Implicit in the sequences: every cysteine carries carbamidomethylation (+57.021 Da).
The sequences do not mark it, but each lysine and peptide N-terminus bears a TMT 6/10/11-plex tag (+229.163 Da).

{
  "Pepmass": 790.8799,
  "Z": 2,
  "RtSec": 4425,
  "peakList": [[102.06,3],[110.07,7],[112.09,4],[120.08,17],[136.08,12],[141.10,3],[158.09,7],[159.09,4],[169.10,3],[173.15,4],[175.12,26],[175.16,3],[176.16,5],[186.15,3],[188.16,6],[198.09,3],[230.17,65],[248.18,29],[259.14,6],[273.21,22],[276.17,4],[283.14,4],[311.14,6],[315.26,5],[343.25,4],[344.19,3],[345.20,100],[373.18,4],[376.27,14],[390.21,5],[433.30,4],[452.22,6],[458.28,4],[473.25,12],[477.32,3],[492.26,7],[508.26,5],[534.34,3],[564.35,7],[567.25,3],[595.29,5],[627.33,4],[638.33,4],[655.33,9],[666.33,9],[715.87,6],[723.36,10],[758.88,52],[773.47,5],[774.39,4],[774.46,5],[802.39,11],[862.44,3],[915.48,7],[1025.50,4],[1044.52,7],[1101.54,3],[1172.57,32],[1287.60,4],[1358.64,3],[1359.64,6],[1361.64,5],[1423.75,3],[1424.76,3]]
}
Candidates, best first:
1) N[Deamidated]FYFLEM[Oxidation]NTR	0.99
PTMs: deamidation on N1 and oxidation on M7; Precursor mass error: -5.8 ppm; Intensity explained: 63%; Cleavages seen: 9 of 9; Organism: Mus musculus
Peaks accounted for: 175.12 y1, 276.17 y2, 390.21 y3, 345.20 b1, 492.26 b2, 655.33 b3, 802.39 b4, 915.48 b5, 1044.52 b6, 158.09 y1-NH3, 259.14 y2-NH3, 373.18 y3-NH3, 473.25 y4-CH4SO, 862.44 y7-CH4SO, 1025.50 y8-CH4SO, 1172.57 y9-CH4SO, 627.33 a3, 758.88 parent-CH4SO^2, 102.06 immonium E, 112.09 immonium R-NH3, 120.08 immonium F, 136.08 immonium Y, 230.17 tag ion

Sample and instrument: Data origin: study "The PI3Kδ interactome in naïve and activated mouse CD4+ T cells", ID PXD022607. In terms of species, the sample is from Mus musculus. Proteins were subjected to digestion with trypsin. Precursors were fragmented using HCD; instrument: Q Exactive Plus.